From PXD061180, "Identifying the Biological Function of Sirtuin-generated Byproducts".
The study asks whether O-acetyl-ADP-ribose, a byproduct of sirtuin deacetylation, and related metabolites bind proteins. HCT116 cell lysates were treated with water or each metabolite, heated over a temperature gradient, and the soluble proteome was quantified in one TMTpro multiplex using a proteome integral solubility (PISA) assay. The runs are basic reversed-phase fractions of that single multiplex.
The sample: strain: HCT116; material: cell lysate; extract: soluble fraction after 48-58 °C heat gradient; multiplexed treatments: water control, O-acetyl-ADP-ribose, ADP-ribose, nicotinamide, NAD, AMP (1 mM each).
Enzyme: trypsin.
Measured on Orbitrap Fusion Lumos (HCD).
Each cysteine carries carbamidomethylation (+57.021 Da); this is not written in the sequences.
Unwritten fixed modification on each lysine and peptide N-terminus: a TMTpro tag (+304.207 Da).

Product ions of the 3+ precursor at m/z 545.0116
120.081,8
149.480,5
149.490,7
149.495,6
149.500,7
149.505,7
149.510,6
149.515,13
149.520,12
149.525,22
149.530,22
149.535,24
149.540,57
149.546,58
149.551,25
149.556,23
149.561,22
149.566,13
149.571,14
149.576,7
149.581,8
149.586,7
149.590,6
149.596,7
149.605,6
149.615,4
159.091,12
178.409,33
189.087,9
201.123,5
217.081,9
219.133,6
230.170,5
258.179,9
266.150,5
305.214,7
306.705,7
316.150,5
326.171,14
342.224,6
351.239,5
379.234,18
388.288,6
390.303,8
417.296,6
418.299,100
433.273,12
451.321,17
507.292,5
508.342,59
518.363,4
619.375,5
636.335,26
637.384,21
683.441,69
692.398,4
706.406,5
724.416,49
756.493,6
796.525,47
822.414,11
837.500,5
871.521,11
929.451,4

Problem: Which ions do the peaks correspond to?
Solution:
ion	m/z
y1	451.321
y2	508.342
y3	637.384
y4	724.416
y5	837.500
b1	418.299
b4	683.441
b5	796.525
y3-H2O	619.375
y4-H2O	706.406
a1	390.303
internal-PPA	266.150
internal-PPAL	379.234
whole tag	305.214

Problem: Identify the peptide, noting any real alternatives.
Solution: {"IPPALISEGK": 0.99}

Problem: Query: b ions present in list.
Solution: b1, b4 and b5.

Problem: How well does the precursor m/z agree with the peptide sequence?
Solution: Computed m/z 545.0109, giving +1.4 ppm error.

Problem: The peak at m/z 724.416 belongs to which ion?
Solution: You are looking at y4 at m/z 724.416, which corresponds to the last 4 residues (SEGK), charge 1+.

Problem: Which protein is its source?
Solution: Consortin (CNST, Q6PJW8), residues 442 to 451.